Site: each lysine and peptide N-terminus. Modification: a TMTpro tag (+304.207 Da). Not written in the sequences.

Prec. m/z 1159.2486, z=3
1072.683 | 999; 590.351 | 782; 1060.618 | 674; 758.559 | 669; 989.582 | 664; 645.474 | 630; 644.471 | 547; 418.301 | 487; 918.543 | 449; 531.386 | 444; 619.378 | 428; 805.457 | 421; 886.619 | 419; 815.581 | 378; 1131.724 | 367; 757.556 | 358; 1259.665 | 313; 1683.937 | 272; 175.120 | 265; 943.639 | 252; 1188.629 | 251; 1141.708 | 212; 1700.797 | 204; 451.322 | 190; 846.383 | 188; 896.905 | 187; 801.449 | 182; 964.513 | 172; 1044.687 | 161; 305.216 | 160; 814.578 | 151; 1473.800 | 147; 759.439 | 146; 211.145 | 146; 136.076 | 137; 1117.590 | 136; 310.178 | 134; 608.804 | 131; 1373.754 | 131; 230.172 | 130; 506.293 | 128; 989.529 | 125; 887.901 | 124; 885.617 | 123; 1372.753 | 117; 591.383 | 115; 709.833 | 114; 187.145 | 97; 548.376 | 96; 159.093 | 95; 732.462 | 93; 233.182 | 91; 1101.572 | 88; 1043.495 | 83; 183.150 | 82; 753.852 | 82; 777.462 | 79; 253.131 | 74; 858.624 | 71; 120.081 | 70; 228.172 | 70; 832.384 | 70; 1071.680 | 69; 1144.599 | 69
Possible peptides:
- GLDPNYHDSDSGETPLTLAAQTEGSVEVIR, 98%
Elemental formula: C142[13C]7H236N38[15N]2O55
Calculated mass: 3474.7075 Da
Precursor error: +4.7 ppm
Backbone bonds with an ion: 16 of 29
Species: Mus musculus
Neutral mass: 3474.724 Da
Matched peaks:
1072.683 | 999 [?]; 590.351 | 782 [b3]; 1060.618 | 674 [?]; 758.559 | 669 [?]; 989.582 | 664 [?]; 645.474 | 630 [?]; 644.471 | 547 [?]; 418.301 | 487 [?]; 918.543 | 449 [?]; 531.386 | 444 [?]; 619.378 | 428 [?]; 805.457 | 421 [?]; 886.619 | 419 [?]; 815.581 | 378 [?]; 1131.724 | 367 [?]; 757.556 | 358 [?]; 1259.665 | 313 [y12]; 1683.937 | 272 [y16]; 175.120 | 265 [y1]; 943.639 | 252 [?]; 1188.629 | 251 [y11]; 1141.708 | 212 [?]; 1700.797 | 204 [?]; 451.322 | 190 [?]; 846.383 | 188 [b13(2+)]; 896.905 | 187 [b14(2+)]; 801.449 | 182 [b5]; 964.513 | 172 [b6]; 1044.687 | 161 [?]; 305.216 | 160 [intact tag]; 814.578 | 151 [?]; 1473.800 | 147 [y14]; 759.439 | 146 [y7]; 211.145 | 146 [?]; 136.076 | 137 [imm Y]; 1117.590 | 136 [y10]; 310.178 | 134 [?]; 608.804 | 131 [b8(2+)]; 1373.754 | 131 [y13 iso1]; 230.172 | 130 [?]; 506.293 | 128 [?]; 989.529 | 125 [y9]; 887.901 | 124 [b14-H2O(2+)]; 885.617 | 123 [?]; 1372.753 | 117 [y13]; 591.383 | 115 [?]; 709.833 | 114 [b10(2+)]; 187.145 | 97 [?]; 548.376 | 96 [?]; 159.093 | 95 [?]; 732.462 | 93 [?]; 233.182 | 91 [?]; 1101.572 | 88 [b7]; 1043.495 | 83 [b17-H2O(2+)]; 183.150 | 82 [?]; 753.852 | 82 [?]; 777.462 | 79 [?]; 253.131 | 74 [?]; 858.624 | 71 [?]; 120.081 | 70 [?]; 228.172 | 70 [?]; 832.384 | 70 [?]; 1071.680 | 69 [?]; 1144.599 | 69 [?]

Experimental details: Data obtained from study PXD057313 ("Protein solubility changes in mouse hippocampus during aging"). Species: Mus musculus. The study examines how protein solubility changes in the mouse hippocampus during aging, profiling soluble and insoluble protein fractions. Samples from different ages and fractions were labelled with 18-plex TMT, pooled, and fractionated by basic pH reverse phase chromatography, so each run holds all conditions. Conditions of this sample: run type: fraction series; material: hippocampus; fraction: 27. The protease here was trypsin. Fragmentation was carried out by HCD, with Orbitrap Exploris 480 as the instrument.